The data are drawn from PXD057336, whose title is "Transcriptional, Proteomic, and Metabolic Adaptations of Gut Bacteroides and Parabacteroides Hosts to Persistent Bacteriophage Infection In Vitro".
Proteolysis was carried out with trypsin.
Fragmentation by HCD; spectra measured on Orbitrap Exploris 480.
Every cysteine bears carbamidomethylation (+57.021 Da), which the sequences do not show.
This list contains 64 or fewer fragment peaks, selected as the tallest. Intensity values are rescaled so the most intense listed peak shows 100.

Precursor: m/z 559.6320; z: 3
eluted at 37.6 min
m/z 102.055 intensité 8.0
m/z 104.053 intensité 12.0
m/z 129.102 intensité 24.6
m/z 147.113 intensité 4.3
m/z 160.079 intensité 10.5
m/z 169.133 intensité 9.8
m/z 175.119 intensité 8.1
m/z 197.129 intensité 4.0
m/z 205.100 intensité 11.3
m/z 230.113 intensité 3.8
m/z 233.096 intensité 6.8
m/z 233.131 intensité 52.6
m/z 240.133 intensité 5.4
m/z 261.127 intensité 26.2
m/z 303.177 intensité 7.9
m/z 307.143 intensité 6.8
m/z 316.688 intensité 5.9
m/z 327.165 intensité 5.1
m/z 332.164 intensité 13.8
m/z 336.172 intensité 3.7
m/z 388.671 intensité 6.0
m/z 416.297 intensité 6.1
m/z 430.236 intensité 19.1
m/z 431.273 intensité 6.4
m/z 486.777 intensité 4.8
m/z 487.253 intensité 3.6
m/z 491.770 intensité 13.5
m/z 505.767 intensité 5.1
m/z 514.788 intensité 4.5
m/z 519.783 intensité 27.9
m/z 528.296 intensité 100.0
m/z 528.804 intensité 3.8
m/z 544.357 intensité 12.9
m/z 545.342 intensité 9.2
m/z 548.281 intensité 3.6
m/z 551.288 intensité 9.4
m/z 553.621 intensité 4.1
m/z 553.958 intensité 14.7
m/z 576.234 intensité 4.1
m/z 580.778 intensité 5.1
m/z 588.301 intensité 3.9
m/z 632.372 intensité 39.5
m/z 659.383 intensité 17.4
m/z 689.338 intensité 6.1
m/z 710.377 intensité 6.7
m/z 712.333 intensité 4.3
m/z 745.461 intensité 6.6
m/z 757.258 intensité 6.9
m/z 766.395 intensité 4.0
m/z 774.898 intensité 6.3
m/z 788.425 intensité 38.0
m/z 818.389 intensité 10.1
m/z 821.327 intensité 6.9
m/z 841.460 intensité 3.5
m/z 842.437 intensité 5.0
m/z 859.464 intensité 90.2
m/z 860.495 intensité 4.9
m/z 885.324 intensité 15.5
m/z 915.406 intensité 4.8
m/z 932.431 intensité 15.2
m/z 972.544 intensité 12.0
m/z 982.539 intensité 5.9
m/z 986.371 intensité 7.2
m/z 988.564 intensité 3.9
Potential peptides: {"KETQTTENLSELRK": "99%"}
Calculated monoisotopic mass: 1675.8741 Da; Explained intensity: 22%; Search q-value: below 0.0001; Residues the ladder does not order: T3-Q4, T6-E7, L12-R13
Labelled peaks: {"102.055": "immonium E", "129.102": "y1-18", "147.113": "y1", "240.133": "b2-18", "316.688": "y5^2+", "336.172": "b6-18^2+", "416.297": "y3", "487.253": "b4", "545.342": "y4", "553.958": "prec-17^3+", "588.301": "b5", "632.372": "y5", "710.377": "y12^2+", "745.461": "y6", "774.898": "y13^2+", "818.389": "b7", "915.406": "b8-17", "932.431": "b8"}
Probably mixed in: M[+15.9949]LAEDLKQR/2 at m/z 560.29, with y1 175.119, b2 261.127, y2 303.177, b3 332.164, y3 431.273, y4 544.357, b5 576.234, y5 659.383, y6 788.425, y7 859.464, y8 972.544